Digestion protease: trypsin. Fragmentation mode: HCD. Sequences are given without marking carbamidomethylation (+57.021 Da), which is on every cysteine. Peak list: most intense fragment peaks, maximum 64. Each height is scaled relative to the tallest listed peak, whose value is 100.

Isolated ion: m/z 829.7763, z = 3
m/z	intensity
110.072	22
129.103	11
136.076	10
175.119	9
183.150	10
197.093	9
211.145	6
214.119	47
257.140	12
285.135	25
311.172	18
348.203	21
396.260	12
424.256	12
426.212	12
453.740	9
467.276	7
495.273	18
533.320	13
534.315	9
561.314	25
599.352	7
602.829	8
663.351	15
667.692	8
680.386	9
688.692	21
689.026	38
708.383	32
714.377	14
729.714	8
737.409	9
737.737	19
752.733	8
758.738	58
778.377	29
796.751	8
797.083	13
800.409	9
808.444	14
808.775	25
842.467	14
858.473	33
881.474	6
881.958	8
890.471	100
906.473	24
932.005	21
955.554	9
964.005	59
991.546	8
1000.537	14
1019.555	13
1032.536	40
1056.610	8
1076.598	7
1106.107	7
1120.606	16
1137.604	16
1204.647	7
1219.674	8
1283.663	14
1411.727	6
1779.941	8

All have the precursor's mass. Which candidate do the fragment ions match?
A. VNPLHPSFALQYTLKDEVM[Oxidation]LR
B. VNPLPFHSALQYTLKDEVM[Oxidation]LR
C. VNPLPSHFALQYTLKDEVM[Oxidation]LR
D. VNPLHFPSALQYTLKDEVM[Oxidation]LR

Best fit: D

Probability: 0.99
Matched peaks:
* 175.119 = y1
* 663.351 = y5
* 778.377 = y6
* 906.473 = y7
* 453.740 = y7^2
* 1019.555 = y8
* 1120.606 = y9
* 1283.663 = y10
* 1411.727 = y11
* 1779.941 = y15
* 890.471 = y15^2
* 964.005 = y16^2
* 1032.536 = y17^2
* 1137.604 = y19^2
* 758.738 = y19^3
* 796.751 = y20^3
* 214.119 = b2
* 311.172 = b3
* 424.256 = b4
* 561.314 = b5
* 708.383 = b6
* 1076.598 = b10
* 1204.647 = b11
* 602.829 = b11^2
* 599.352 = y5-CH4SO
* 714.377 = y6-CH4SO
* 955.554 = y8-CH4SO
* 1056.610 = y9-CH4SO
* 1219.674 = y10-CH4SO
* 858.473 = y15-CH4SO^2
* 881.958 = y15-NH3^2
* 932.005 = y16-CH4SO^2
* 1000.537 = y17-CH4SO^2
* 197.093 = b2-NH3
* 396.260 = a4
* 533.320 = a5
* 680.386 = a6
* 808.444 = precursor-CH4SO^3
* 183.150 = int. PL-CO
* 211.145 = int. PL
* 257.140 = int. HF-CO
* 285.135 = int. HF
* 348.203 = int. PLH
* 495.273 = int. PLHF
* 110.072 = imm(H)
* 136.076 = imm(Y)
* 797.083 = y20^3 isotope
* 808.775 = precursor-CH4SO^3 isotope